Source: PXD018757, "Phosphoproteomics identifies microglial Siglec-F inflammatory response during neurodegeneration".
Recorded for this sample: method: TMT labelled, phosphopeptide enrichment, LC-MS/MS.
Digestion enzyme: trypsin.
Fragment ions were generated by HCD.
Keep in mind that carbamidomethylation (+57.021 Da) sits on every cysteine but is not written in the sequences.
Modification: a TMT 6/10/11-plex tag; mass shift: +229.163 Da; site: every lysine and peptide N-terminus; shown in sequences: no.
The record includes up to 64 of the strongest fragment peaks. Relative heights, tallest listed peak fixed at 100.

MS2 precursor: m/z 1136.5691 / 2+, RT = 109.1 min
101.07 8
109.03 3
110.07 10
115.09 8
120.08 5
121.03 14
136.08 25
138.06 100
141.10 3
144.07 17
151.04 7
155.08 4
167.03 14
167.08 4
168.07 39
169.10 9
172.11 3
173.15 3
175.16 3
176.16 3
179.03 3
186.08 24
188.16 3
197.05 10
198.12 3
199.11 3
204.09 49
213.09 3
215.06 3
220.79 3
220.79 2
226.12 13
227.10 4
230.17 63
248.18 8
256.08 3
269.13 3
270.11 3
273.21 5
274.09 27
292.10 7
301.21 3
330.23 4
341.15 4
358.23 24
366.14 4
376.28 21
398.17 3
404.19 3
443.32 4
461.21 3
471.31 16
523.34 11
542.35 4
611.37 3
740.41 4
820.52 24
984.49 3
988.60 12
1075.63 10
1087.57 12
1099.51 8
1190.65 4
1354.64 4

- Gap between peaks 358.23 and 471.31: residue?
  The residue matching the gap of 113.08 is leucine or isoleucine (L/I), residue mass 113.08.

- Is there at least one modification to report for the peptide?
  Yes. Modification list: phosphorylation on S4.

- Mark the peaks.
  376.28: y1 +K; 523.34: y2 +F; 820.52: y5 +PSL; 988.60: y7 +PA; 1075.63: y8 +S; 358.23: b1 +Q; 471.31: b2 +L; 542.35: b3 +A; 611.37: b4-H3PO4; 740.41: b5-H3PO4; 984.49: b7-H3PO4; 1099.51: b8-H3PO4; 1354.64: b11-H3PO4; 330.23: a1; 443.32: a2; 1087.57: parent-H3PO4^2; 101.07: imm Q; 120.08: imm F; 230.17: tag ion

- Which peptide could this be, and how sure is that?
  QLAS(ph)EEDDSPAPSLFK (confidence 99%)

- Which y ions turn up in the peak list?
  y1, y2, y5, y7 and y8.

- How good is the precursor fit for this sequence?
  m/z (calc) = 1136.5612; error = +7.0 ppm.